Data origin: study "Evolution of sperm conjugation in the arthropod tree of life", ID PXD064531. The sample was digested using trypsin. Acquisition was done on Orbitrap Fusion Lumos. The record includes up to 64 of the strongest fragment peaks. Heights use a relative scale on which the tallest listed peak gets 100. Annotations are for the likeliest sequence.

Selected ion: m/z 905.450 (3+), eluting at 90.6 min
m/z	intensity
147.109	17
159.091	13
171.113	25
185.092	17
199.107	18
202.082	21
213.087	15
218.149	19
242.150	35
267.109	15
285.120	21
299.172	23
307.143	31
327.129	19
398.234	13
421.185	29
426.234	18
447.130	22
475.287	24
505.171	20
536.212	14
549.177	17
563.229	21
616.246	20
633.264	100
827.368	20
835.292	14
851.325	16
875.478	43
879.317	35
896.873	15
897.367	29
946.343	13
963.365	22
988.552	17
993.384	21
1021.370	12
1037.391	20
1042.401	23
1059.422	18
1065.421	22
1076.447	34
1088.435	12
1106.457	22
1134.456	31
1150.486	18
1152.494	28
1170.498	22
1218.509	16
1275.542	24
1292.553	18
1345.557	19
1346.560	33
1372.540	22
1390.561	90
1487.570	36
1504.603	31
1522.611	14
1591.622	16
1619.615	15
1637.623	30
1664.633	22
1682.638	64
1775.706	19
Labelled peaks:
| m/z | ion |
|---|---|
| 218.15 | y(2) +AK |
| 475.29 | y(5) +SGI |
| 875.48 | y(9) |
| 988.55 | y(10) +L |
| 171.11 | b(2) +GL |
| 299.17 | b(3) +Q |
| 398.23 | b(4) +V |
| 1170.50 | b(10) |
| 1152.49 | b(10)-H2O |
Top candidate: GLQVVEHC[Carbamidomethyl]C[Carbamidomethyl]SMPSLQLGETLSGIAK
Conf.: high
Modifications: carbamidomethylation on C8 and carbamidomethylation on C9
Elemental formula: C114H192N32O38S3
Theoretical neutral mass: 2713.3237 Da
Share of listed intensity explained: 14%
Bond coverage: 8 of 24
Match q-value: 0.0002
Protein: Probable methylmalonate-semialdehyde/malonate-semialdehyde dehydrogenase [acylating], mitochondrial (g.40627, A0A1B6FTY0)
Position in protein: 127-151
Neutral mass: 2713.328 Da